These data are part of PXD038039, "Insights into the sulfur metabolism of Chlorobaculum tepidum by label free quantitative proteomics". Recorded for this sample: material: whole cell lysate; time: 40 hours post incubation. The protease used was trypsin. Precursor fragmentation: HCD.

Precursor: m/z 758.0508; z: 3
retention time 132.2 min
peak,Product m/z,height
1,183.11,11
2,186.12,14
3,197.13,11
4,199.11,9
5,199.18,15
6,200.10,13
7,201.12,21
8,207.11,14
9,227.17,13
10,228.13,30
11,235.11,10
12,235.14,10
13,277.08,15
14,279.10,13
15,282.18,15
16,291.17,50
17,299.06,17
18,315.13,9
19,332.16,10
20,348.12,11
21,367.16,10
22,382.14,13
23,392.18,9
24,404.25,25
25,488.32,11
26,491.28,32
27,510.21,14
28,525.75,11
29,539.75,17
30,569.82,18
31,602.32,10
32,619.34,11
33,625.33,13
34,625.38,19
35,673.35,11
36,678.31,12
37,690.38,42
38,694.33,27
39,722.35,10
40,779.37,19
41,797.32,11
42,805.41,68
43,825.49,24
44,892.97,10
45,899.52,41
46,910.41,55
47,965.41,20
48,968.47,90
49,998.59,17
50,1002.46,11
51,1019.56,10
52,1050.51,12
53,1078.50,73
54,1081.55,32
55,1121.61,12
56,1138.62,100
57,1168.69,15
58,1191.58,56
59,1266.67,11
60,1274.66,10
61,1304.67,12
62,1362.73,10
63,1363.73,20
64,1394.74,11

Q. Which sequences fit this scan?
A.
- LSEAPSHGMPALLYDAQSIGSK - 0.99

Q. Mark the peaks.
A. {"b2-18": 183.11, "internal LL-28": 199.18, "internal AQ": 200.10, "b2": 201.12, "internal LL": 227.17, "internal YD": 279.10, "internal PAL": 282.18, "y3": 291.17, "internal DAQ": 315.13, "internal LYD": 392.18, "y4": 404.25, "y5": 491.28, "internal PSHGM": 510.21, "b11(2+)": 539.75, "y6-17": 602.32, "y6": 619.34, "y7-17": 673.35, "y7": 690.38, "b7": 722.35, "b8": 779.37, "y8": 805.41, "b9": 910.41, "y9": 968.47, "a11": 1050.51, "b11": 1078.50, "y10": 1081.55, "b12": 1191.58, "b13": 1304.67, "y13": 1362.73}
Looks chimeric with: M[Oxidation]EAGIVPADALATIK/2 at m/z 758.41, with b2 277.08, b3 348.12, y9 899.52, y10 998.59, y12 1168.69